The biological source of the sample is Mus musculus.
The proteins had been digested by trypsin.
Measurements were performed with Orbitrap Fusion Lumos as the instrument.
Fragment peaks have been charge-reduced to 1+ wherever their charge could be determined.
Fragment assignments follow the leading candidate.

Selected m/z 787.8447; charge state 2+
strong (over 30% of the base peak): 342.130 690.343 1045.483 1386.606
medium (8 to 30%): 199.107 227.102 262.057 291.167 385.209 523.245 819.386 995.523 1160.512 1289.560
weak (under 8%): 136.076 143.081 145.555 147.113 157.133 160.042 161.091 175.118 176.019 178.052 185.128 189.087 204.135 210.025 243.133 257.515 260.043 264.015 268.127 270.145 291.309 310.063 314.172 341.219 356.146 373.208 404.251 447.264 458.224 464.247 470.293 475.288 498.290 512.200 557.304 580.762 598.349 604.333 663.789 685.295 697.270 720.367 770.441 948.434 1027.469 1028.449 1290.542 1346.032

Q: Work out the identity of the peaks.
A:
161.091 → a(2)
175.118 → y(1)
189.087 → b(2)
199.107 → int(TP)
227.102 → int(PE)
268.127 → b(3)-H2O
342.130 → int(PED)
356.146 → int(PEE)
464.247 → y(4)
512.200 → b(5)-H2O
523.245 → y(9)²⁺
580.762 → y(10)²⁺
685.295 → y(12)-NH3²⁺
690.343 → y(6)
697.270 → int(PEDPEE)
819.386 → y(7)
948.434 → y(8)
1027.469 → y(9)-H2O
1028.449 → y(9)-NH3
1045.483 → y(9)
1160.512 → y(10)
1289.560 → y(11)
1386.606 → y(12)

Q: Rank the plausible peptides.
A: STPEDPEEPESTTR (prob. 99%)

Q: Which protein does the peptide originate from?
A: RIKEN cDNA 1700013H16 gene (1700013H16Rik, Q9DAC5), residues 14 to 27.

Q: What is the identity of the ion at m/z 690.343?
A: Ion: y(6). m/z: 690.343. Corresponds to the last 6 residues (PESTTR), charge 1+.

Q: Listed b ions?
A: b2.

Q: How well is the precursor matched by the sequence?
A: The calculated m/z is 787.8445, so the error is +0.3 ppm.